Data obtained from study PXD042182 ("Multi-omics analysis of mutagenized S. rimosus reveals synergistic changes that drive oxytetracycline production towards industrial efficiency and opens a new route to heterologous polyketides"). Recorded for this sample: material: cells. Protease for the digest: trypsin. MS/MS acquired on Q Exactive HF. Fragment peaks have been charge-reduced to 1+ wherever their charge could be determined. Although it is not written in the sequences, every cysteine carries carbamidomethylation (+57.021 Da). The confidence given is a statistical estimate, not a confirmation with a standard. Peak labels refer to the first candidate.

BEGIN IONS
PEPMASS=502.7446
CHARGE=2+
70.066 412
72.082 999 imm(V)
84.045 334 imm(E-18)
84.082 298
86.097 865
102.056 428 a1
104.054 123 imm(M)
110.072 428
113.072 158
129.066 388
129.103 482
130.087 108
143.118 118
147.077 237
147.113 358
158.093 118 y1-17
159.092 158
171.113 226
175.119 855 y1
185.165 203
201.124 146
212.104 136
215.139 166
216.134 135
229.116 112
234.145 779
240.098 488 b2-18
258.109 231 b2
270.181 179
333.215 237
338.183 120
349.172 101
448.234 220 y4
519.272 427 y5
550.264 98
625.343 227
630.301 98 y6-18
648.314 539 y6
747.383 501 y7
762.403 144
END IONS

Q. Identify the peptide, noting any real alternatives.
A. EQVEAAMAR
Certainty: 0.99
Could also be: n/a

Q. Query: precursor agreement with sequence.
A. The error is -1.0 ppm relative to the theoretical m/z of 502.7451.

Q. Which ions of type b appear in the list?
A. b2.

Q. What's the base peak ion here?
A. Peak at m/z 72.082, assigned imm(V): the immonium ion of valine.